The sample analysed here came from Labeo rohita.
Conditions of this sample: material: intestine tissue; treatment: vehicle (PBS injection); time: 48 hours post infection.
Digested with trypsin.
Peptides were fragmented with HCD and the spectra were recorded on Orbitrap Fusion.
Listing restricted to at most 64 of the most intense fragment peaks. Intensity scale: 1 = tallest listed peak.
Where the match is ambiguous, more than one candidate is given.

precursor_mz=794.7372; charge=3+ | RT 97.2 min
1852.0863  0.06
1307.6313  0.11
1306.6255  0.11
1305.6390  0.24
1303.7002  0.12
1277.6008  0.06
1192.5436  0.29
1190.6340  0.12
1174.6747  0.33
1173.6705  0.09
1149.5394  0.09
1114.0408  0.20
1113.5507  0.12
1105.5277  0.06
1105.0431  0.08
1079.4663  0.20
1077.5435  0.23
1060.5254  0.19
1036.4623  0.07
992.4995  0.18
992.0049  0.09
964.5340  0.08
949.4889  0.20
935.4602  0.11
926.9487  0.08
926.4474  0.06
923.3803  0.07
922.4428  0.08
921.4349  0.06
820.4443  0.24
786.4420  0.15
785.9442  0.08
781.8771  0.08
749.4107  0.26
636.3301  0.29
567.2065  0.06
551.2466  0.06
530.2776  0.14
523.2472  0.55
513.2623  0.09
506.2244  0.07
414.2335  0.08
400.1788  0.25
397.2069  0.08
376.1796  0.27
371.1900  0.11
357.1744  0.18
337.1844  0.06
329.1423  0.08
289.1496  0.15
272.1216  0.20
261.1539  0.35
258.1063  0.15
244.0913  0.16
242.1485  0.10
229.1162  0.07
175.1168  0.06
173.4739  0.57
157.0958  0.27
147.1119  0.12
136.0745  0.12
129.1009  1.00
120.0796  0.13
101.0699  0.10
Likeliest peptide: [+43.0058]-IDQLEGDHQLIQEALIFDNK
Estimated probability: 0.85
Mods: carbamylation on the N-terminus
Molecular formula: C104H164N28O36
Precursor mass error: +1.5 ppm
Explained intensity: 71%
Measured neutral mass: 2381.190 Da
Residues whose order the peaks leave open: E5-Q9
Peaks accounted for: imm Q (101.0699); imm F (120.0796); a1 (129.1009); y1 (147.1119); b1 (157.0958); internal QL (242.1485); internal DQ (244.0913); internal QE (258.1063); y2 (261.1539); b2 (272.1216); internal QEA (329.1423); internal DQL (357.1744); internal QLE (371.1900); y3 (376.1796); b3 (400.1788); y4-NH3 (506.2244); b4 (513.2623); y4 (523.2472); y9-H2O++ (530.2776); y5 (636.3301); y6 (749.4107); b13++ (781.8771); y7 (820.4443); y16-H2O++ (926.4474); y16-NH3++ (926.9487); y16++ (935.4602); y8 (949.4889); y17++ (992.0049); y17++ iso1 (992.4995); y9-NH3 (1060.5254); y9 (1077.5435); b9 (1079.4663); y19-NH3++ (1105.0431); y19++ (1113.5507); y10 (1190.6340); b10 (1192.5436); y11 (1303.7002); b11 (1305.6390)